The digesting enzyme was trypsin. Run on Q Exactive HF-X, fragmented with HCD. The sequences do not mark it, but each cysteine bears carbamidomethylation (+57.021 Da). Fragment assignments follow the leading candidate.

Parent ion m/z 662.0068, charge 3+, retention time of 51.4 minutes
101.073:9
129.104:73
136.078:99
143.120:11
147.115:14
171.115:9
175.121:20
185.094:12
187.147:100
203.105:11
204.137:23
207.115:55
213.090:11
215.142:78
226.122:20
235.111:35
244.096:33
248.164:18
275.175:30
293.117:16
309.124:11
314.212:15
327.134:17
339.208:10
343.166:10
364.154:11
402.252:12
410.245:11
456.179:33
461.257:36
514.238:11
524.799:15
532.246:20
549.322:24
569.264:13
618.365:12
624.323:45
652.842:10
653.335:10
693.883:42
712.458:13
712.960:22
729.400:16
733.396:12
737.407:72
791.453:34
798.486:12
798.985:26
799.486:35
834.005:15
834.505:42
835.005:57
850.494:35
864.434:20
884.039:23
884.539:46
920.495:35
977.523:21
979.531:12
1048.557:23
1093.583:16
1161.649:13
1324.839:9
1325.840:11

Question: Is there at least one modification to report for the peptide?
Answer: No modification to report.

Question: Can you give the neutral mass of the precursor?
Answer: Mass (neutral) 1982.999 Da, computed as (m/z − 1.00728) × 3.

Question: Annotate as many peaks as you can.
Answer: {"175.121": "y1", "618.365": "y5", "733.396": "y6", "864.434": "y7", "977.523": "y8", "1048.557": "y9", "1161.649": "y10", "693.883": "y12++", "729.400": "y13++", "235.111": "b2", "207.115": "a2", "339.208": "int. PQL", "364.154": "int. AYE", "410.245": "int. APQL", "101.073": "Q immonium", "136.078": "Y immonium"}

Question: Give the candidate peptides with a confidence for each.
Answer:
1) YAYEAPQLALMDSDLKR (99%)
Likely interfering peptide: ETNEILYWAGK, 2+, precursor 662.34. Ions: y1 147.115, y2 204.137, y3 275.175, y4 461.257, y5 624.323, y6 737.407, y7 850.494, y8 979.531, y9 1093.583